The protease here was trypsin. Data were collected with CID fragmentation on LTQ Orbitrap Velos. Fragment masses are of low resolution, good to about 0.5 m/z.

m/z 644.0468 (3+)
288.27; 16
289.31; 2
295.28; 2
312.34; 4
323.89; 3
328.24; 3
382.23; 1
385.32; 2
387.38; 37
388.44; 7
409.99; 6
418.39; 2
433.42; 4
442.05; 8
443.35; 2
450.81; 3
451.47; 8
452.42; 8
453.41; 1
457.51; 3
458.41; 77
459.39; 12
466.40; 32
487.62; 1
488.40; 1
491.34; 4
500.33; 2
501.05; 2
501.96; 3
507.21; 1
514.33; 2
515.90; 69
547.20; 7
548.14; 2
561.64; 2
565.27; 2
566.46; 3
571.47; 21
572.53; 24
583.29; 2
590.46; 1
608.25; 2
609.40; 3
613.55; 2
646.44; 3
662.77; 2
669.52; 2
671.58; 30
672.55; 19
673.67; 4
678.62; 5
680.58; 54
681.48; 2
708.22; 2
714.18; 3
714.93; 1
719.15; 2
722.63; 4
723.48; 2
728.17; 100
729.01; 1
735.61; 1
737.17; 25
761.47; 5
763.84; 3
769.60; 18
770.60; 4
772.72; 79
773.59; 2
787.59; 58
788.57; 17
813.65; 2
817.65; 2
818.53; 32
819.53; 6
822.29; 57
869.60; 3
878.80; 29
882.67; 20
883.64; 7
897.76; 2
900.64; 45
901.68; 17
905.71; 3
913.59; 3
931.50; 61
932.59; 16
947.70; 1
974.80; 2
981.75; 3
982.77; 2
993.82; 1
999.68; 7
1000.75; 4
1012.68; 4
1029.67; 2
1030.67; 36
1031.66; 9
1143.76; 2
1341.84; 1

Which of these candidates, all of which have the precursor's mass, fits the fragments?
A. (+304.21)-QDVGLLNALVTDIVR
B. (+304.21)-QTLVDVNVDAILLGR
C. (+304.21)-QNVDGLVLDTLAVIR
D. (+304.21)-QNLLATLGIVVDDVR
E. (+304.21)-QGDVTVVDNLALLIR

Answer: C ((+304.21)-QNVDGLVLDTLAVIR). Match counts for b and y ions: 9 for A, 3 for B, 18 for C, 3 for D and 4 for E.

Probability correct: 99%
Annotation: b11-H2O++ = 728.17; b12++ = 772.72; y4 = 458.41; b7++ = 515.90; b6 = 931.50; y7 = 787.59; b13++ = 822.29; b10++ = 680.58; y8 = 900.64; y3 = 387.38; b7 = 1030.67; b6++ = 466.40; b5 = 818.53; b10-H2O++ = 671.58; b14++ = 878.80; b11++ = 737.17; b8++ = 572.53; y5 = 571.47; y8-H2O = 882.67; y6 = 672.55; y7-H2O = 769.60; y7 13C = 788.57; y8 13C = 901.68; b6 13C = 932.59; y2 = 288.27; y4 13C = 459.39; b7 13C = 1031.66; y9 = 999.68; y3 13C = 388.44; b5 13C = 819.53; b4 = 761.47; y9 13C = 1000.75; y6 13C = 673.67; b1 = 433.42; y7-H2O 13C = 770.60; b7-H2O = 1012.68; b3 = 646.44; y8++ = 450.81; b14-H2O++ = 869.60; b6-H2O = 913.59; b8 = 1143.76; y9++ = 500.33